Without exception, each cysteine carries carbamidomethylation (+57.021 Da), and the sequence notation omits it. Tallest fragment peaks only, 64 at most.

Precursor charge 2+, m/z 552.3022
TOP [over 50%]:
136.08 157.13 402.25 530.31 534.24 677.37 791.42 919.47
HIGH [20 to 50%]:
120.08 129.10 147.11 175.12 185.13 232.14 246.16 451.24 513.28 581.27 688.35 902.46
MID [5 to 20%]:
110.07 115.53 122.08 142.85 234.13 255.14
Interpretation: ALQNFQGIGR, probability 99%
Modifications: none; Share of listed intensity explained: 62%; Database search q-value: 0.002
Interpreted peaks: 120.08 (F immonium); 157.13 (a2); 175.12 (y1); 185.13 (b2); 232.14 (y2); 402.25 (y4); 513.28 (y5-NH3); 530.31 (y5); 677.37 (y6); 791.42 (y7); 902.46 (y8-NH3); 919.47 (y8)

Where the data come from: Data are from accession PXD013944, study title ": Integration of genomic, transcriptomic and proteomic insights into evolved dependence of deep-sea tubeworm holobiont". Recorded for this sample: organism: Paraescarpia echinospica with endosymbiont; material: trophosome; setting: deep-sea cold seep. Enzymatic digestion was performed using trypsin. Instrument used: LTQ Orbitrap.